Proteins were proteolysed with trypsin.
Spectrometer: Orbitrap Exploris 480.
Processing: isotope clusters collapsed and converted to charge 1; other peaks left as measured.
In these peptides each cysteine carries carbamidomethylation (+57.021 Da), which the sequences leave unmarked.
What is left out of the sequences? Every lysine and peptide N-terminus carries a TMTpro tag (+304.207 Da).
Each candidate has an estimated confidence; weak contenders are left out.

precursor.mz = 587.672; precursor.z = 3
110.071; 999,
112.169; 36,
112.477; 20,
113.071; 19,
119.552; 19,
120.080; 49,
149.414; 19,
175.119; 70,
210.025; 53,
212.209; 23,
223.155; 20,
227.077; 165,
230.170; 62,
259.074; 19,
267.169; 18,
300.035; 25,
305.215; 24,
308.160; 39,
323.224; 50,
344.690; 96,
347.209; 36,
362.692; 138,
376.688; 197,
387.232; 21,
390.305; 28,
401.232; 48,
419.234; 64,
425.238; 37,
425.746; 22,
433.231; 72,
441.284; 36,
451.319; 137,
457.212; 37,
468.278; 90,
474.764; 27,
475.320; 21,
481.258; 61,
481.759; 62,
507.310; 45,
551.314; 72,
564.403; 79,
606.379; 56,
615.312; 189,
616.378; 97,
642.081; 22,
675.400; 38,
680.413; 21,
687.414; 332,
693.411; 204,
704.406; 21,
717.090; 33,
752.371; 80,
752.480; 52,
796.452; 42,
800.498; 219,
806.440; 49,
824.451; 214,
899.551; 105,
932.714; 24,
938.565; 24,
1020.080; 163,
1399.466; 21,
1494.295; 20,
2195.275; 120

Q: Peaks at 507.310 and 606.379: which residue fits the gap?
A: Between the peaks lies a gap of 99.069, matching valine (V), for which the residue mass is 99.068.

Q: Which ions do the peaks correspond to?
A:
110.071  imm(H)
687.414  y7
800.498  y8
824.451  b5
693.411  b4
616.378  y6
175.119  y1
481.759  b6²⁺+i
481.258  b6²⁺
606.379  b3
806.440  b5-H2O
507.310  b2
796.452  a5
675.400  b4-H2O
441.284  y4-NH3
305.215  intact tag

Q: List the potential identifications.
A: TTVSMHIAGTLGLR (almost certain, 99%)